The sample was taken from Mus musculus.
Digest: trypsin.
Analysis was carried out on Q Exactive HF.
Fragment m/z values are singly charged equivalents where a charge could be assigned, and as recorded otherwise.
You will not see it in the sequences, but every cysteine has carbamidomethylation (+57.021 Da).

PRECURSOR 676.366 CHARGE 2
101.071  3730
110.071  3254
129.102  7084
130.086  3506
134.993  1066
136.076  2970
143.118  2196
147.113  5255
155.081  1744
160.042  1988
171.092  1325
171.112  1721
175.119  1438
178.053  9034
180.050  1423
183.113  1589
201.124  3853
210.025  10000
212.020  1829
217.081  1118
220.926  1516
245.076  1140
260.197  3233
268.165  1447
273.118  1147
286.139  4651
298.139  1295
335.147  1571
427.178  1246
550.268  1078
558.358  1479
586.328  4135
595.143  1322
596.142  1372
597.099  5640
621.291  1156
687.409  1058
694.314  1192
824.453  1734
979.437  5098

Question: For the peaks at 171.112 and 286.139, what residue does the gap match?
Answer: Gap 115.027: aspartate (D), residue mass 115.027.

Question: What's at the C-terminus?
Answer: Lysine, K.

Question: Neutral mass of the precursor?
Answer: The m/z less the proton mass (1.00728), all multiplied by 2, is 1350.717 Da.

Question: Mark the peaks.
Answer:
147.113  y1 +K
260.197  y2 +L
558.358  y5 +NAL
687.409  y6 +E
824.453  y7 +H
171.112  b2 +VA
286.139  b3 +D
979.437  b9
129.102  y1-H2O
130.086  y1-NH3
143.118  a2
110.071  imm(H)

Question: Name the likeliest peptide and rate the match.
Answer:
  VADLEHENALLK 99%

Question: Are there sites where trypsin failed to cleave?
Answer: None.